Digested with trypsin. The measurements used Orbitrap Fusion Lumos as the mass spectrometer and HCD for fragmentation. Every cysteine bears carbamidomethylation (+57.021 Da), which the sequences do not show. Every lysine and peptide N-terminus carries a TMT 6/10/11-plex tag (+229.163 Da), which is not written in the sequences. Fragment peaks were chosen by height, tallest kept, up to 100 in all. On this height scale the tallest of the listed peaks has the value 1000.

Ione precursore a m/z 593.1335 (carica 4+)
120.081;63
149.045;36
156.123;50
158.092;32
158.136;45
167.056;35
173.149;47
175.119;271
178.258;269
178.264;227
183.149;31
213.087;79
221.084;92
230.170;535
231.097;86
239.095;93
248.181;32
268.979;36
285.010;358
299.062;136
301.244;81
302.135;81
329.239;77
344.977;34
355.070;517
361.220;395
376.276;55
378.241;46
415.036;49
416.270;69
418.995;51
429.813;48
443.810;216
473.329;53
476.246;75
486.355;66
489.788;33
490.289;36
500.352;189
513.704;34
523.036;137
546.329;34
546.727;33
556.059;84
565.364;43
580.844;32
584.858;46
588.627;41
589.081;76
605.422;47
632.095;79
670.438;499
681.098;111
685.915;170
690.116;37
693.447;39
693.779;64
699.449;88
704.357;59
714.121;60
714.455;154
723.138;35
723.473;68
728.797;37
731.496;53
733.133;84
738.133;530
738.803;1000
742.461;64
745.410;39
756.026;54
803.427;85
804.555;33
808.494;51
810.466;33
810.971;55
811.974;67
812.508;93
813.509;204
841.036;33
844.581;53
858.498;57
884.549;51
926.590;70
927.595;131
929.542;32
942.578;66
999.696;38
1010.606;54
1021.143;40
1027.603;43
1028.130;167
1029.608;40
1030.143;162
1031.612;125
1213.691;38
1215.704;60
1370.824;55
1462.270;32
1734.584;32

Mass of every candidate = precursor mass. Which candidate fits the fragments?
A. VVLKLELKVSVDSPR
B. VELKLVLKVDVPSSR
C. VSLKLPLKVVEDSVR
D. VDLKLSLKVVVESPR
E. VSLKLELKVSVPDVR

Pick C, VSLKLPLKVVEDSVR.

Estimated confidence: 99%
Peak identities: 230.170 is intact tag, 670.438 is b12³⁺, 361.220 is y3, 175.119 is y1, 443.810 is b4²⁺, 500.352 is b5²⁺, 685.915 is y10²⁺, 523.036 is b8³⁺, 681.098 is y14³⁺, 699.449 is b13³⁺, 803.427 is y7, 556.059 is b9³⁺, 302.135 is internal DSV, 301.244 is a1, 632.095 is b11³⁺, 329.239 is b1, 589.081 is b10³⁺, 476.246 is y4, 416.270 is b2, 742.461 is y11²⁺, 704.357 is y6, 1370.824 is y10, 605.422 is b7²⁺, 588.627 is parent-H2O⁴⁺, 1021.143 is y14²⁺, 999.696 is b5, 158.092 is y1-NH3, 580.844 is y8²⁺